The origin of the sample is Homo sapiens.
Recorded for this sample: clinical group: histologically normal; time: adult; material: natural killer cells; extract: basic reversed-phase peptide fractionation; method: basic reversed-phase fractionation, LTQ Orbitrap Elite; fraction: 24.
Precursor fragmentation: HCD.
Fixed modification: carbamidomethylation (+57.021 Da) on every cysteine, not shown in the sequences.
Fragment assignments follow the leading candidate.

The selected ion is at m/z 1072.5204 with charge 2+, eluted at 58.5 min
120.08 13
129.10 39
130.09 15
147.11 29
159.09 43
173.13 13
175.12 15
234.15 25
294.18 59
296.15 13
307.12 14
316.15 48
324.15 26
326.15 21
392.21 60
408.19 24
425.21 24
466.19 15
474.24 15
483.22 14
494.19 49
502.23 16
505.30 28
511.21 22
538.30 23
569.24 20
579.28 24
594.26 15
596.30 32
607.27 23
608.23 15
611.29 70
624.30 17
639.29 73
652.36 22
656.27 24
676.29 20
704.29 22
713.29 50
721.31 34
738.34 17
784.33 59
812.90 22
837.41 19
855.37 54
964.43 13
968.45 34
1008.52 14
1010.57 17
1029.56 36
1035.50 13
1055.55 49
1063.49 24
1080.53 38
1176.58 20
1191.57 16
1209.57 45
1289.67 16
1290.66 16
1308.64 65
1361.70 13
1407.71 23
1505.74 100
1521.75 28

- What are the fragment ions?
  147.11 → y1
294.18 → y2
569.24 → y4
656.27 → y5
713.29 → y6
784.33 → y7
855.37 → y8
968.45 → y9
1505.74 → y14
316.15 → b3
502.23 → b4
639.29 → b5
964.43 → b8
1063.49 → b9
1176.58 → b10
1289.67 → b11
129.10 → y1-18
130.09 → y1-17
812.90 → y15-18^2
173.13 → a2
474.24 → a4
611.29 → a5
1035.50 → a9
326.15 → int. PNN
425.21 → int. PNNV
538.30 → int. PNNVL
120.08 → imm F
159.09 → imm W

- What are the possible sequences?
  SLDWHPNNVLLAAGSCDFK
Certainty: 0.99

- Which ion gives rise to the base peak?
  The ion y14 gives the peak at m/z 1505.74; it corresponds to the last 14 residues (PNNVLLAAGSCDFK), charge 1+.